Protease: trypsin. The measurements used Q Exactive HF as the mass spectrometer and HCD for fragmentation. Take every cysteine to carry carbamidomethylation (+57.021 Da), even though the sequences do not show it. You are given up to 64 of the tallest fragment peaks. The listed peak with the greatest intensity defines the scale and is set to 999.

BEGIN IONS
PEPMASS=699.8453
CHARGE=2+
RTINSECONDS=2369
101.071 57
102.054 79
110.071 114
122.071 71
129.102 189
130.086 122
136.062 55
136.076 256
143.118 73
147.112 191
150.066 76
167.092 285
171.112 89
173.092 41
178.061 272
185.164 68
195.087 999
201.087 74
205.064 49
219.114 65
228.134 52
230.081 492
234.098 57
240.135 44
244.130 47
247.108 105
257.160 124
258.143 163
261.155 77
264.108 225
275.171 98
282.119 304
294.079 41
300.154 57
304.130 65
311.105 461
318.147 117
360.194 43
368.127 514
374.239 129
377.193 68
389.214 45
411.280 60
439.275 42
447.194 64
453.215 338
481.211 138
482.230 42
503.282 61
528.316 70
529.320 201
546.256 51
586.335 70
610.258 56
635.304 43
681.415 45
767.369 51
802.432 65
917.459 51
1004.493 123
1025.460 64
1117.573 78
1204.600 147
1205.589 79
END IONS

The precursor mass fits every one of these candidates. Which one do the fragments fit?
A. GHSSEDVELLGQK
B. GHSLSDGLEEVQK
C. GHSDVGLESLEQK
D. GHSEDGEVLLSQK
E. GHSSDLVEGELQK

GHSLSDGLEEVQK, option B. b and y ions matched: 6 for A, 14 for B, 6 for C, 6 for D and 7 for E.

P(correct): 99%
Matched peaks: y1 +K at 147.11, y2 +Q at 275.17, y3 +V at 374.24, y4 +E at 503.28, y7 +GLE at 802.43, y8 +D at 917.46, y9 +S at 1004.49, y10 +L at 1117.57, y11 +S at 1204.60, b2 +GH at 195.09, b3 +S at 282.12, b5 +LS at 482.23, b8 +DGL at 767.37, b10 +EE at 1025.46, y1-H2O at 129.10, y1-NH3 at 130.09, y2-H2O at 257.16, y2-NH3 at 258.14, b3-H2O at 264.11, b4-H2O at 377.19, a2 at 167.09, GLE internal at 300.15, imm Q at 101.07, imm E at 102.05, imm H at 110.07